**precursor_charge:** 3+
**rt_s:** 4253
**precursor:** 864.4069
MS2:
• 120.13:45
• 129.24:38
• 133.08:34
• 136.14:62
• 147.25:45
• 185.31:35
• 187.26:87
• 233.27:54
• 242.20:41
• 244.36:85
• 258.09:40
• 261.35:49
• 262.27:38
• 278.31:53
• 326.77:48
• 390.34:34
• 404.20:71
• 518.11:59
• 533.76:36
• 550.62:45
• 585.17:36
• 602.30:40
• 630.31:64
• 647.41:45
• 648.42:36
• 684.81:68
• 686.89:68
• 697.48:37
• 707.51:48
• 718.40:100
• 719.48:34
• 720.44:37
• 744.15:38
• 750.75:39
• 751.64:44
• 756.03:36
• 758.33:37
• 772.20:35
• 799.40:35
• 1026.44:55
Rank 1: KAEEDGNLLEC(cam)ISTLAEAENC(cam)PK
Certainty: fairly confident
PTMs: carbamidomethylation on C11 and carbamidomethylation on C21; Molecular formula: C106H175N29O42S2; Calculated monoisotopic mass: 2590.1891 Da; Precursor error: +3.8 ppm; Share of listed intensity explained: 34%; Bond coverage: 8 of 22; Protein's organism: Mus musculus; Stretches of unproven order: K1-E10, C11-I12, S13-E17
Fragment matches:
y1-H2O: 129.24
y1: 147.25
y2: 244.36
y3: 404.20
y4: 518.11
b10²⁺: 550.62
b6 or b11²⁺: 630.31
y5: 647.41
b12²⁺: 686.89
y6: 718.40
y6+i: 719.48

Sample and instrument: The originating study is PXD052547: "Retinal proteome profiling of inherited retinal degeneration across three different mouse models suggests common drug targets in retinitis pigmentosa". Sampled organism(s): Mus musculus. Sample conditions: material: retina; genotype: RhoP23H/WT heterozygous; health: retinitis pigmentosa model (autosomal dominant). The protein sample was treated with trypsin for digestion. Which instrument and fragmentation? Orbitrap Fusion Lumos and HCD. Fragment tolerance: 0.5 m/z.